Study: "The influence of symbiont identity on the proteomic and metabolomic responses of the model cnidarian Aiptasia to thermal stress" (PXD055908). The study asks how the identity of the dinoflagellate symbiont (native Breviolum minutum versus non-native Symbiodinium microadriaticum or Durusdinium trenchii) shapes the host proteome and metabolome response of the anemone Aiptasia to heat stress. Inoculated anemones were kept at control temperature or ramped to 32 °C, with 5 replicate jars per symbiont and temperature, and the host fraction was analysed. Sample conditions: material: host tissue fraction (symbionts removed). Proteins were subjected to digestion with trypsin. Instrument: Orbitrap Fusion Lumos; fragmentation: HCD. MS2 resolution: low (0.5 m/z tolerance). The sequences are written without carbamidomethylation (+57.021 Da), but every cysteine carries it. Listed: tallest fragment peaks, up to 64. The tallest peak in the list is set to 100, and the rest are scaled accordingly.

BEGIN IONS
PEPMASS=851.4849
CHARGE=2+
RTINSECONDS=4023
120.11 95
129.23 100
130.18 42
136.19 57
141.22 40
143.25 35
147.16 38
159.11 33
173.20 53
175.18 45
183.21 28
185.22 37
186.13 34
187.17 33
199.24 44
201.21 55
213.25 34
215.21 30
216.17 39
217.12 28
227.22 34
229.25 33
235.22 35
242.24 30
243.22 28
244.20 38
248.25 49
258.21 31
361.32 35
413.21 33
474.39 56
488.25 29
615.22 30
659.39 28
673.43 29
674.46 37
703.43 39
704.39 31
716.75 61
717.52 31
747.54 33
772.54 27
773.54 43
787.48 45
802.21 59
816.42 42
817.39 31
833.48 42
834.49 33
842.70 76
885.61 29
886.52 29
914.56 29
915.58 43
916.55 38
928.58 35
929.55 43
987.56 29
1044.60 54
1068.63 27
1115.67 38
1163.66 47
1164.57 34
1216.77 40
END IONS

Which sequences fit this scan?
1. VGISETAEKLAELLTK (0.99)

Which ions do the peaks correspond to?
129.23 (a2 or y1-H2O), 147.16 (y1), 242.24 (a3), 248.25 (y2), 361.32 (y3), 474.39 (y4), 615.22 (b12^2), 673.43 (y12^2), 674.46 (y6), 773.54 (y14^2), 787.48 (y7 or b8), 802.21 (y15^2), 842.70 (parent-H2O^2), 915.58 (y8 or b9), 1044.60 (y9), 1115.67 (y10), 1216.77 (y11)

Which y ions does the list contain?
y1, y2, y3, y4, y6, y9, y10, y11, y12, y14 and y15.

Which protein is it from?
Phenylalanine--tRNA ligase beta subunit (A0A913X9C0), residues 311 to 326.